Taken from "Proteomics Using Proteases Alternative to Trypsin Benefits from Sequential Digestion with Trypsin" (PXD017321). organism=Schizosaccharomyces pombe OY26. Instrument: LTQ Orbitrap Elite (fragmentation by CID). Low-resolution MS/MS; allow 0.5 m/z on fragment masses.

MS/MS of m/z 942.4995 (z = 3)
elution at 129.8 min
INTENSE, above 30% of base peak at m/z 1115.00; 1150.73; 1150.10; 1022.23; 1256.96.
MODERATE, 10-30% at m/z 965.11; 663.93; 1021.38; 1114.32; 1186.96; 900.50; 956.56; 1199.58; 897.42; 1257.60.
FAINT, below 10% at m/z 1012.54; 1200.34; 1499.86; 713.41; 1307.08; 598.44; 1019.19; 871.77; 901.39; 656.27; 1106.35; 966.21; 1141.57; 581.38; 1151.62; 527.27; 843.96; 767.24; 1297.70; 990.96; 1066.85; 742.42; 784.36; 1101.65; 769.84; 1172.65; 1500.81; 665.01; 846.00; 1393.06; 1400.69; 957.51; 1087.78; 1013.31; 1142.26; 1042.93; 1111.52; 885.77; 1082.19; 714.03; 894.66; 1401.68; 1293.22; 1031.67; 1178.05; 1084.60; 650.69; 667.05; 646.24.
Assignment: DVVNVAWLENFLVNQKDVSSIIVSH [near certain]
Formula: C128H201N33O39 | Mass error: +0.3 ppm | Matched intensity: 51% | Cleavages seen: 12 of 24 | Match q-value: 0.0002 | Protein match: Elongation factor 3 (tef3, O94489) | Position in protein: 580-604 | Order not shown by the fragments: D1-V3, N10-L12, N14-Q15, D17-V18, S19-H25
Annotation:
* 527.27 = b_5
* 581.38 = b_6-NH3
* 598.44 = b_6
* 663.93 = y_12^2
* 713.41 = y_13^2
* 742.42 = y_7
* 784.36 = b_7
* 897.42 = b_8
* 900.50 = y_16^2
* 956.56 = y_9
* 957.51 = y_9 isotope
* 965.11 = y_17^2
* 1012.54 = y_18-H2O^2
* 1021.38 = y_18^2
* 1084.60 = y_10
* 1115.00 = y_19^2
* 1150.10 = y_20^2
* 1199.58 = y_21^2
* 1256.96 = y_22^2
* 1400.69 = b_12
* 1401.68 = b_12 isotope
* 1499.86 = b_13
* 1500.81 = b_13 isotope